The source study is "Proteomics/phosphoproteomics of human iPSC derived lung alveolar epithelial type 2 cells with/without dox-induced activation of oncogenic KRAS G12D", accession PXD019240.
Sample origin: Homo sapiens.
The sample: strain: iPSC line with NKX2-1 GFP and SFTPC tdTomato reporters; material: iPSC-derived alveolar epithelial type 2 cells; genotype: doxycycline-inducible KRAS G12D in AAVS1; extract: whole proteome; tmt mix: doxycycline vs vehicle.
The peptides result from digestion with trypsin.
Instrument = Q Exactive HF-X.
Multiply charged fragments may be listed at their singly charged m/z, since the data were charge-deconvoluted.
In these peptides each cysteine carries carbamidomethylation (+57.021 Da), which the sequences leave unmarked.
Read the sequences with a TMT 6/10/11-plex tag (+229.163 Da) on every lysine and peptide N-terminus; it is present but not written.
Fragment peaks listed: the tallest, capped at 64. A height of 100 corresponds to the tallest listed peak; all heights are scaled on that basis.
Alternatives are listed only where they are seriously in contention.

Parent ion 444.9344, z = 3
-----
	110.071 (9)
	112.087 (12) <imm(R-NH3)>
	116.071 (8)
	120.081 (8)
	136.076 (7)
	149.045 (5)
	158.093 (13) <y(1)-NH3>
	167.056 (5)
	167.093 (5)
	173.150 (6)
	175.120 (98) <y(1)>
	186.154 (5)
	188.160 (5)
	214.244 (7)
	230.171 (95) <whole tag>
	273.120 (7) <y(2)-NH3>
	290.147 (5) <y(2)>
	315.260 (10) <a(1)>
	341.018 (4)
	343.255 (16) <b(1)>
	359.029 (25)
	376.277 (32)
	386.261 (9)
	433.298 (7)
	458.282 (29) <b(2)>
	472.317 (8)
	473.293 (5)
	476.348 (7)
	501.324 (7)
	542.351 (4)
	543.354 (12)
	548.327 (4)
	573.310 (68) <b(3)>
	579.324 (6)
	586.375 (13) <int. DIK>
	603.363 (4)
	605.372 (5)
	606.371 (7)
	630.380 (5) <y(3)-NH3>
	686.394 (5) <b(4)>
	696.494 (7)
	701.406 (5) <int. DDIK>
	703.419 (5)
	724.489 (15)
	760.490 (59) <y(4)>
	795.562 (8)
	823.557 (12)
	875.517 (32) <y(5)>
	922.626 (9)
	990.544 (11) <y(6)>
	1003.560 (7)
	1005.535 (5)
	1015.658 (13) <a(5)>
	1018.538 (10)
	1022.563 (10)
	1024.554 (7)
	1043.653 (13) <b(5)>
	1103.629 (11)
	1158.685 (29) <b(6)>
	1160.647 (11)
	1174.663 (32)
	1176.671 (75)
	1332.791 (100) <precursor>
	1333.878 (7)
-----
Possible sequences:
#1 LDDIKDR (confidence 0.99)
Mods: only the fixed ones
Chemical formula: C52[13C]8H103N13[15N]2O18
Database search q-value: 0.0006
Neutral mass: 1331.781 Da
Order taken from the database: none